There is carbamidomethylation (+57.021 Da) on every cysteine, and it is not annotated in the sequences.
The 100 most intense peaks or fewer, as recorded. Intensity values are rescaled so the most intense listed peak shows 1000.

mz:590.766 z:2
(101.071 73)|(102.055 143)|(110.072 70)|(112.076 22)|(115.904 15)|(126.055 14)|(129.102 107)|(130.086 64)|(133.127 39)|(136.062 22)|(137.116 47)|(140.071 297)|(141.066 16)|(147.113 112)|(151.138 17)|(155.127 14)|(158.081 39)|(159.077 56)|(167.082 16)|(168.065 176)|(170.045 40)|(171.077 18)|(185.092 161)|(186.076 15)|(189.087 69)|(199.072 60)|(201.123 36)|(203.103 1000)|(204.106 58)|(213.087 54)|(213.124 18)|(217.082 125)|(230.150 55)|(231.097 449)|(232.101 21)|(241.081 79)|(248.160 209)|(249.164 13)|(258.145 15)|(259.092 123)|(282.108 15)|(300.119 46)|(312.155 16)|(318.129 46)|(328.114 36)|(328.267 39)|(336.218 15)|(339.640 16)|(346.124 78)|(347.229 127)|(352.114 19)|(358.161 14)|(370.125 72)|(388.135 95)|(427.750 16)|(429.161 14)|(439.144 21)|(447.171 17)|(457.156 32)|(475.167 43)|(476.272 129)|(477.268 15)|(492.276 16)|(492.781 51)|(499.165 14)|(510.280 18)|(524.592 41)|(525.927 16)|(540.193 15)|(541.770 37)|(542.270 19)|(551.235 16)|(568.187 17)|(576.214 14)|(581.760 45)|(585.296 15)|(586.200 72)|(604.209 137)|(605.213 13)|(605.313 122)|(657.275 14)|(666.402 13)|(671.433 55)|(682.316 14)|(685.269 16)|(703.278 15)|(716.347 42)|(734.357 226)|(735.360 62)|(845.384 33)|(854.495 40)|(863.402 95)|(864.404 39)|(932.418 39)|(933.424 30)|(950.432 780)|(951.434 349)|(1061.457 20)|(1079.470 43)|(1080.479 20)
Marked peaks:
  147.113 y1
  248.160 y2
  347.229 y3
  476.272 y4
  605.313 y5
  734.357 y6
  863.402 y7
  950.432 y8
  1079.470 y9
  231.097 b2
  318.129 b3
  447.171 b4
  576.214 b5
  129.102 y1-H2O
  130.086 y1-NH3
  230.150 y2-H2O
  716.347 y6-H2O
  845.384 y7-H2O
  932.418 y8-H2O
  1061.457 y9-H2O
  213.087 b2-H2O
  300.119 b3-H2O
  429.161 b4-H2O
  203.103 a2
  581.760 precursor-H2O^2
  189.087 internal ES-CO
  199.072 internal ES-H2O
  201.123 internal VT
  217.082 internal ES
  241.081 internal EE-H2O
  259.092 internal EE
  328.114 internal ESE-H2O
  346.124 internal ESE
  358.161 internal EEV
  370.125 internal EEE-H2O
  388.135 internal EEE
  475.167 internal ESEE
  102.055 Imm-E
  204.106 a2 M+1
  232.101 b2 M+1
  249.164 y2 M+1
  735.360 y6 M+1
  864.404 y7 M+1
  933.424 y8-H2O M+1
  951.434 y8 M+1
  1080.479 y9 M+1
Hits: {"TESEEEEVTK": "secure"}
PTMs: none | Formula: C47H77N11O24 | Calculated monoisotopic mass: 1179.5143 Da | Bond coverage: 9 of 9 | Protein's organism: Homo sapiens

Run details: The biological source of the sample is Homo sapiens. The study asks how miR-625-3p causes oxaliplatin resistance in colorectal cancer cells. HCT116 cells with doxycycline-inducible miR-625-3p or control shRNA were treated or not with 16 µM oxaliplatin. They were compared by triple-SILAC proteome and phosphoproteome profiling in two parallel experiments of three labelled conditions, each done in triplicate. Recorded for this sample: strain: HCT116; material: cells; medium: SILAC RPMI 1640 with dialysed fetal bovine serum; extract: TiO2 phosphopeptide enrichment; method: triple SILAC, Q Exactive DDA Top10 phosphoproteome. The method of fragmentation was HCD.